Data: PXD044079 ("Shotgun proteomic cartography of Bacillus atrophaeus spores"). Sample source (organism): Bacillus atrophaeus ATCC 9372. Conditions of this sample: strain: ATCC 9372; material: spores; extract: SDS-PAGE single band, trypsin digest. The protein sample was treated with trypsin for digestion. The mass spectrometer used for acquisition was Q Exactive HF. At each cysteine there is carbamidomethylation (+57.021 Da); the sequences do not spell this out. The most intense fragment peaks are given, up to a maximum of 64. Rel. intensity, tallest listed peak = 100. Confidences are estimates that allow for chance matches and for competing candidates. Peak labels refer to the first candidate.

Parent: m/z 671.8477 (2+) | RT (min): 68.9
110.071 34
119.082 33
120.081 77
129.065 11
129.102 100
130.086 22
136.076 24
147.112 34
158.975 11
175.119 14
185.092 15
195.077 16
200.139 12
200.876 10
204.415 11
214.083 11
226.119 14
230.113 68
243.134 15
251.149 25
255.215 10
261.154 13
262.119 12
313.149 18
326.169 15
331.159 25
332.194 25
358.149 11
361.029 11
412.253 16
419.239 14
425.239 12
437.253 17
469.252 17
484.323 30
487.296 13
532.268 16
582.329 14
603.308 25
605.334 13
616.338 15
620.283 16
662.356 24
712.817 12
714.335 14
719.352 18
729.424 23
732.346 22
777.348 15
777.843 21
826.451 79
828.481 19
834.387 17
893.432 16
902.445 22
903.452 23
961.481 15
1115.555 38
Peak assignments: [(110.071, "imm(H)"), (120.081, "imm(F)"), (129.102, "y1-H2O"), (130.086, "y1-NH3"), (147.112, "y1"), (200.139, "y2-H2O"), (230.113, "b2"), (313.149, "b3-H2O"), (331.159, "b3"), (332.194, "y3"), (469.252, "y4"), (582.329, "y5"), (826.451, "y7")]
Suggested sequence: TQTWPFLHNAK [near certain]
Mods: none
Molecular formula: C63H91N17O16
Theoretical neutral mass: 1341.6830 Da
Intensity explained: 40%
Bonds covered: 7 of 10
Protein: ATP-dependent RNA helicase (BATR1942_01310, A0ABM5LTU3)
Location: 2-12
Species: Bacillus atrophaeus
Measured neutral mass: 1341.681 Da